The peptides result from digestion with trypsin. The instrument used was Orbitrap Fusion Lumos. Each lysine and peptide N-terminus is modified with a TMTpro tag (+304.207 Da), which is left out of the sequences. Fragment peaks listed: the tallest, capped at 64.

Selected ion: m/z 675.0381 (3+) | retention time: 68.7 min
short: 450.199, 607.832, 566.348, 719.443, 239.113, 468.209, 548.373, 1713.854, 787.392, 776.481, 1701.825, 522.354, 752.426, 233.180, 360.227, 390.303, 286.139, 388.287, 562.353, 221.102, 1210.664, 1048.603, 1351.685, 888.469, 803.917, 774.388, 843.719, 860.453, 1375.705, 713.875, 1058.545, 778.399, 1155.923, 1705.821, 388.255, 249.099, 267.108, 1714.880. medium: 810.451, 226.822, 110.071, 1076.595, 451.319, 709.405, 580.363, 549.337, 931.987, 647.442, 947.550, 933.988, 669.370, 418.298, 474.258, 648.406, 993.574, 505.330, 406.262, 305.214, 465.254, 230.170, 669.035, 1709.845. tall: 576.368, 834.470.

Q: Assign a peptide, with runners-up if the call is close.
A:
* LMVADLEHTEEK (confidence 99%)

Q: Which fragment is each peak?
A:
451.319: y1
580.363: y2
709.405: y3
810.451: y4
474.258: y5²⁺
1375.705: y9
418.298: b1
549.337: b2
648.406: b3
719.443: b4
834.470: b5
947.550: b6
1076.595: b7
562.353: y2-H2O
465.254: y5-H2O²⁺
1058.545: y6-H2O
390.303: a1
1048.603: a7
669.035: precursor-H2O³⁺
221.102: int HT-H2O
239.113: int HT
249.099: int EH-H2O
267.108: int EH
286.139: int VAD
110.071: immonium H
305.214: tag ion
669.370: precursor-H2O³⁺ iso1